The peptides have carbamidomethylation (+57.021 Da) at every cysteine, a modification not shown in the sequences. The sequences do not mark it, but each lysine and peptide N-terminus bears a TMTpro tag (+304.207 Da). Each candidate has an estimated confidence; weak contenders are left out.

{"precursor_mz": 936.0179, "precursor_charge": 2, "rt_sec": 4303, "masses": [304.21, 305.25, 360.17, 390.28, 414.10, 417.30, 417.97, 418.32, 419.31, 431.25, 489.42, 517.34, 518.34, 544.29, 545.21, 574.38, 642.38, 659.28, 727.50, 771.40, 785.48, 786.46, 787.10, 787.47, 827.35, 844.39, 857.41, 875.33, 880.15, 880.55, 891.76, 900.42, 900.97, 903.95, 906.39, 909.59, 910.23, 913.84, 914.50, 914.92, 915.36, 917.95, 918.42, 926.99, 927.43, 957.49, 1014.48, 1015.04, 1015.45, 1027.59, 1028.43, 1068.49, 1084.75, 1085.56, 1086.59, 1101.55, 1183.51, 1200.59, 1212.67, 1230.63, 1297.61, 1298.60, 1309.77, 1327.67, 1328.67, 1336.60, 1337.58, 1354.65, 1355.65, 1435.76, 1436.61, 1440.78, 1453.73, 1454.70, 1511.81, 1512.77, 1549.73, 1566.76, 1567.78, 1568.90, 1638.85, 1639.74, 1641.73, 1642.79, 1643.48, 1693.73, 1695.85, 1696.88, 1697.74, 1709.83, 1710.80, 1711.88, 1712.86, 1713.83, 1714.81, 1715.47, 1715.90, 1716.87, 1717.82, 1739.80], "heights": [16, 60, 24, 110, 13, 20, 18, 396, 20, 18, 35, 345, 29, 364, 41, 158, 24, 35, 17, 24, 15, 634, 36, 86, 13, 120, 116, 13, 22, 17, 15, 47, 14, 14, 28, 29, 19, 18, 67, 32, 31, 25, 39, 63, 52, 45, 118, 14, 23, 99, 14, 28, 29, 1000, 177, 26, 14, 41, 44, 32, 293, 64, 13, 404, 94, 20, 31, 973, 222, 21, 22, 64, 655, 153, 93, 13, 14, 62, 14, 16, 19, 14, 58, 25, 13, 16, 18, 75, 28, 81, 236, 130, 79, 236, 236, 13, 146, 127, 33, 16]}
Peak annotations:
- 360.17: y3 +GQR
- 431.25: y4 +A
- 544.29: y5 +L
- 659.28: y6 +D
- 844.39: y8 +GQ
- 957.49: y9 +L
- 1014.48: y10 +G
- 1085.56: y11 +A
- 1200.59: y12 +D
- 1297.61: y13 +P
- 1354.65: y14 +G
- 1453.73: y15 +V
- 418.32: b1 +L
- 517.34: b2 +V
- 574.38: b3 +G
- 786.46: b5 +PD
- 857.41: b6 +A
- 914.50: b7 +G
- 1027.59: b8 +L
- 1084.75: b9 +G
- 1212.67: b10 +Q
- 1327.67: b11 +D
- 1440.78: b12 +L
- 1511.81: b13 +A
- 1696.88: b15 +GQ
- 642.38: y6-NH3
- 1068.49: y11-NH3
- 1336.60: y14-H2O
- 1337.58: y14-NH3
- 1435.76: y15-H2O
- 1436.61: y15-NH3
- 390.28: a1
- 489.42: a2
- 926.99: prec-H2O++
- 419.31: b1 M+1
- 518.34: b2 M+1
- 545.21: y5 M+1
- 1028.43: b8 M+1
- 1086.59: y11 M+1
- 1298.60: y13 M+1
- 1328.67: b11 M+1
- 1355.65: y14 M+1
- 1454.70: y15 M+1
- 1512.77: b13 M+1
- 1697.74: b15 M+1
Proposed peptides:
1) LVGPDAGLGQDLAGQR (secure, 99%)
Mods: only the fixed ones
Chemical formula: C74[13C]7H136N22[15N]2O26
Monoisotopic mass: 1870.0233 Da
Precursor error: -1.1 ppm
Share of listed intensity explained: 75%
Cleavages seen: 14 of 15
Precursor neutral mass: 1870.021 Da
Residues the ladder does not order: G14-Q15

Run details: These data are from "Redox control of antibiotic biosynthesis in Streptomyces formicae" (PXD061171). Species: Streptomyces formicae. Sample conditions: material: whole-cell biomass; medium: SFM agar; time: 5 days growth. The proteins were cleaved with trypsin. Fragmentation by CID; spectra measured on Orbitrap Eclipse. MS2 resolution: low (0.5 m/z tolerance).